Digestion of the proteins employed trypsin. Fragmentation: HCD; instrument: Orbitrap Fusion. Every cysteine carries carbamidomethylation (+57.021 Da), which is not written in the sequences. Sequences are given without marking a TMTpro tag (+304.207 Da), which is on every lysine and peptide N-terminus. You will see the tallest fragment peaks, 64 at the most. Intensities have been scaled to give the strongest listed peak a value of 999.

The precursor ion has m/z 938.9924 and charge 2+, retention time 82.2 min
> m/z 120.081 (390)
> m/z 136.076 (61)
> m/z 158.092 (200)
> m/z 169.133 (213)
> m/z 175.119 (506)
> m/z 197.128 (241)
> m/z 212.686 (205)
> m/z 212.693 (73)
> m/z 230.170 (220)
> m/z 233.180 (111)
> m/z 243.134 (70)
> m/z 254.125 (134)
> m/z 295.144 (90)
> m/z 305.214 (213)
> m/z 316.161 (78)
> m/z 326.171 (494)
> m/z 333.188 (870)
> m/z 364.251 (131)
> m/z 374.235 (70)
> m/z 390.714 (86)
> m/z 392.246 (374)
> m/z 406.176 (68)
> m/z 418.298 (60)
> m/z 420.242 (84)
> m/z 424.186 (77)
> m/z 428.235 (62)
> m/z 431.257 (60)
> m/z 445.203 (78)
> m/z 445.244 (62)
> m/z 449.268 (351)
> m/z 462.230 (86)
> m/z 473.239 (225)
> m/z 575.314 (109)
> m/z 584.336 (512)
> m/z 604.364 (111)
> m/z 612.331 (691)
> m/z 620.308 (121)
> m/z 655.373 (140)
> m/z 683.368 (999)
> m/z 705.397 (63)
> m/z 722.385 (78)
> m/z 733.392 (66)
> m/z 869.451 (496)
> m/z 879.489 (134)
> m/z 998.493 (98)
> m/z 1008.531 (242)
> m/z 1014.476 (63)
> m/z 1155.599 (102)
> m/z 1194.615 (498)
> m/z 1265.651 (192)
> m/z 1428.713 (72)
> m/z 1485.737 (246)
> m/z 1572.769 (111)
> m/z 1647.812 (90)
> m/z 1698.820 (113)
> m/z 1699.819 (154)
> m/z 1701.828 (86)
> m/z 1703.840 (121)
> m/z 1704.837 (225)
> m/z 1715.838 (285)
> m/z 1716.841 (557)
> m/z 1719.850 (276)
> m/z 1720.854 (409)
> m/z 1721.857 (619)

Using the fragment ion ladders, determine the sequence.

In neutral form, the 2+ precursor at m/z 938.9924 has a mass of 1875.970 Da.

y series, read from the C-terminus, beginning at water plus a proton (19.018):
y1 175.119: +156.101 = R
y3 333.188: +158.069 = a gap that could be A + S, or G + T
y4 462.230: +129.042 = E
y5 575.314: +113.084 = L/I
y6 722.385: +147.071 = F
y7 869.451: +147.066 = F
y8 998.493: +129.042 = E
y10 1194.615: +196.122 = a gap that could be P + V
y11 1265.651: +71.036 = A
y12 1428.713: +163.062 = Y
y13 1485.737: +57.024 = G
Subtract the last y ion from the whole peptide (MH+): 391.24 = S with the terminal +304.21

b series, N-terminal end first, starting from the mass of a proton (1.007):
b1 392.246: +391.239 = S with the terminal +304.21
b2 449.268: +57.022 = G
b3 612.331: +163.063 = Y
b4 683.368: +71.037 = A
b6 879.489: +196.121 = a gap that could be P + V
b7 1008.531: +129.042 = E
b8 1155.599: +147.068 = F

The steps fix SGYA{196.121}EFFLE{158.069}R, where a mass stands for residues that they leave open. Any L could be I.

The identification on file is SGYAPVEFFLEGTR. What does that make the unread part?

196.121: PV, 196.121 by calculation
158.069: GT, 158.069 by calculation
The whole peptide comes to 1875.969 Da, against 1875.970 measured.

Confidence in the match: very high, 99%
Ion assignments:
683.368 b4
333.188 y3
612.331 b3
584.336 a3
175.119 y1
1194.615 y10
869.451 y7
326.171 internal PVE
120.081 F immonium
392.246 b1
449.268 b2
1485.737 y13
1008.531 b7
197.128 internal PV
473.239 internal PVEF
169.133 internal PV-CO
305.214 whole tag
158.092 y1-NH3
1265.651 y11
655.373 a4
879.489 b6
364.251 a1
620.308 internal PVEFF
575.314 y5
1155.599 b8
998.493 y8
295.144 internal FF
462.230 y4
722.385 y6
316.161 y3-NH3
445.203 y4-NH3
424.186 internal EFF
1428.713 y12
243.134 internal LE
406.176 internal EFF-H2O
733.392 internal PVEFFL
136.076 Y immonium
431.257 b2-H2O